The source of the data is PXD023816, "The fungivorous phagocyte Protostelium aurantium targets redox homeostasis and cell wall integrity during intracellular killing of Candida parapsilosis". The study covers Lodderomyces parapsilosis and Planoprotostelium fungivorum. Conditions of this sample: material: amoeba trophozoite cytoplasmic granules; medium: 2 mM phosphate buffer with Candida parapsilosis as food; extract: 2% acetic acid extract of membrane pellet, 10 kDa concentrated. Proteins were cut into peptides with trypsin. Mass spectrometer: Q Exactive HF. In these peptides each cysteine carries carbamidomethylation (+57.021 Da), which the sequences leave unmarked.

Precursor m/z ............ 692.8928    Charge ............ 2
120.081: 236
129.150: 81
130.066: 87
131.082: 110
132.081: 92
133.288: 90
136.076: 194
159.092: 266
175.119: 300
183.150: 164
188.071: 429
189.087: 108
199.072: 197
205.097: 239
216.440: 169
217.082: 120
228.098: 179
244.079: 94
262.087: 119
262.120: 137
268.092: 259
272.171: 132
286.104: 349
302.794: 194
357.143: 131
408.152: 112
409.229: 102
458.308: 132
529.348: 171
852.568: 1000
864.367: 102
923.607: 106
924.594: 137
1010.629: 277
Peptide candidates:
1. DTSASAPLLAGLLR (prob. 99%)
Calculated mass: 1383.7722 Da
Cleavages seen: 7 of 13
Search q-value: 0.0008
Protein's organism: Planoprotostelium fungivorum
Neutral mass: 1383.771 Da
Order taken from the database: D1-T2, S3-A4, P7-L9, G11-L13
Peak identities:
  175.119 y1
  458.308 y4
  529.348 y5
  852.568 y8
  923.607 y9
  1010.629 y10
  217.082 b2
  199.072 b2-H2O
  286.104 b3-H2O
  357.143 b4-H2O
  189.087 a2